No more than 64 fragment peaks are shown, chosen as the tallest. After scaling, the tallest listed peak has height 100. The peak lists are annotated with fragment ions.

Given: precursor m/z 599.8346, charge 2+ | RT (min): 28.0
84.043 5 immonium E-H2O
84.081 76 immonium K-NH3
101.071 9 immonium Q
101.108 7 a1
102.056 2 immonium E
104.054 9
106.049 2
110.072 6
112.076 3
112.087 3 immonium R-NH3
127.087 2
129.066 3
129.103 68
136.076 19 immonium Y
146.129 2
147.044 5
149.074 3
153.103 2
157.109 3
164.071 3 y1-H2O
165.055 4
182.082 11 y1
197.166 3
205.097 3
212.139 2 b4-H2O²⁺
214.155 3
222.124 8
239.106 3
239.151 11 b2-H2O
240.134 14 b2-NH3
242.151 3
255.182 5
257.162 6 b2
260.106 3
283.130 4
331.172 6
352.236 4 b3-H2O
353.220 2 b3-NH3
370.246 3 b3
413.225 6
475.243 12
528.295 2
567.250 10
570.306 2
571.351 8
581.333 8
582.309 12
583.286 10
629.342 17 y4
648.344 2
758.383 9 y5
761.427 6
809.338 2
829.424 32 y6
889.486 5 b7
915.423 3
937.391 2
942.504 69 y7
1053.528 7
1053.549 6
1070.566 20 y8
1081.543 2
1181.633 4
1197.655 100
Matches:
1. KQLAEYRKY - 0.99
Formula: C55H87N15O15 | Calculated monoisotopic mass: 1197.6506 Da | Intensity explained: 48% | Cleavages seen: 7 of 8 | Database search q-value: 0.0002 | From protein: Rho-related BTB domain-containing protein 3 (RHOBTB3, O94955) | Species: Homo sapiens | Observed mass: 1197.655 Da

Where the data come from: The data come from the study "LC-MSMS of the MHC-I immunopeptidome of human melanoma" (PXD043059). Sample origin: Homo sapiens. The sample: extract: MHC class I immunoprecipitated peptides. The peptides under study were measured in the absence of a protease digestion step. What were the spectra measured on? orbitrap.